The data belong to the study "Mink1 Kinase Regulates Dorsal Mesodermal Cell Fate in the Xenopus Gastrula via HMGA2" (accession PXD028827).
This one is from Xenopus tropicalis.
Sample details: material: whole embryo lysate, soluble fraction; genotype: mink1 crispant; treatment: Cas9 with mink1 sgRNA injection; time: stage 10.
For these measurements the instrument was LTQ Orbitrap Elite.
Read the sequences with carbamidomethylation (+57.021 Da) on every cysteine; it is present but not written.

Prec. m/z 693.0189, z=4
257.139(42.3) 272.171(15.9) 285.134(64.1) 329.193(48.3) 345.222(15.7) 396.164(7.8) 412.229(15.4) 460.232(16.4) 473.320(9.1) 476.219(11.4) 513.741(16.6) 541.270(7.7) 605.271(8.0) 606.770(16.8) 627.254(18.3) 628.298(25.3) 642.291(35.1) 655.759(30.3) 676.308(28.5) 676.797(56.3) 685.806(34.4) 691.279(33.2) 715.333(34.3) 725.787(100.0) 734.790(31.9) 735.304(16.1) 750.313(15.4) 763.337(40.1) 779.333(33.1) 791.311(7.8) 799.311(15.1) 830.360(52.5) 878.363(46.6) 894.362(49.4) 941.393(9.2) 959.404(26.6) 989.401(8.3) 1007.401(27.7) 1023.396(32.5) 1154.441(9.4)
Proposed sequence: HFEST(+79.97)GRASAEGASM(+15.99)M(+15.99)EDSSEMGPR (good)
Modified residues: phosphorylation on T5, oxidation on M15 and oxidation on M16
Formula: C105H166N33O47PS3
Backbone bonds with an ion: 13 of 24
Precursor neutral mass: 2768.046 Da
Stretches of unproven order: H1-F2, E3-E11, S20-E21, P24-R25
Peaks accounted for:
a2+: 257.139
y2+: 272.171
b2+: 285.134
y3+: 329.193
b3-H2O+: 396.164
y4+: 460.232
b10-H3PO4++: 513.741
b12-H3PO4++: 606.770
b11++: 627.254
b13-H3PO4++: 642.291
b12++: 655.759
y6+: 676.308
b14-H3PO4++: 685.806
b13++: 691.279
b14-H2O++: 725.787
b14++: 734.790
b14++ iso1: 735.304
y7+: 763.337
b15-H2O++: 799.311
y8+: 878.363
y9-H2O+: 989.401
y9+: 1007.401
y10+: 1154.441